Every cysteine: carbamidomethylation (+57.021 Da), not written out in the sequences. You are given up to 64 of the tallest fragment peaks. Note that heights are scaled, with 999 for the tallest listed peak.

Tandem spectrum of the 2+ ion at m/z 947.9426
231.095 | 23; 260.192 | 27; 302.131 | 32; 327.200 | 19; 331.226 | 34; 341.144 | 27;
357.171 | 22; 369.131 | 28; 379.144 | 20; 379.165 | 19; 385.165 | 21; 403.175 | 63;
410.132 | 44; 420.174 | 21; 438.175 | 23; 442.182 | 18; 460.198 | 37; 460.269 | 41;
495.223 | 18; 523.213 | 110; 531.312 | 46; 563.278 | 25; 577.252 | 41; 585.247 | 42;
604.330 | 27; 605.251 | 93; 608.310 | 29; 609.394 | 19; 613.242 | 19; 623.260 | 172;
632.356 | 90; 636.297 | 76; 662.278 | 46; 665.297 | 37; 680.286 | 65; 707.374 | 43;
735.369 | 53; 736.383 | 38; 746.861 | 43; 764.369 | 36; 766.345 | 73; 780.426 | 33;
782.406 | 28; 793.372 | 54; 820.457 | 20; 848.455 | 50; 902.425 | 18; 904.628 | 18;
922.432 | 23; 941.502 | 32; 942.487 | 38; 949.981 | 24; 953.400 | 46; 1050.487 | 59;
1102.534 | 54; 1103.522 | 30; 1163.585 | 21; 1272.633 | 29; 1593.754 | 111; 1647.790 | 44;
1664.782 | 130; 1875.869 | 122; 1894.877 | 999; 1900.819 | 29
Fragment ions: 260.192 -> y2 +LK, 735.369 -> y6, 608.310 -> y10 2+, 1272.633 -> y11 +G, 746.861 -> y13 2+ +GY, 1593.754 -> y14 +T, 1664.782 -> y15 +A, 231.095 -> b2 +TE, 302.131 -> b3 +A, 403.175 -> b4 +T, 460.198 -> b5 +G, 623.260 -> b6 +Y, 680.286 -> b7 +G, 1647.790 -> y15-NH3, 385.165 -> b4-H2O, 442.182 -> b5-H2O, 605.251 -> b6-H2O, 662.278 -> b7-H2O, 1894.877 -> precursor
Leading candidate: TEATGYGAVYFAEQM[+15.9949]LK
Probability correct: 0.99
Molecular formula: C85H127N19O28S
Theoretical neutral mass: 1893.8819 Da
Share of listed intensity explained: 54%
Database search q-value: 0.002
Precursor neutral mass: 1893.871 Da

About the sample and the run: Proteins were cut into peptides with trypsin.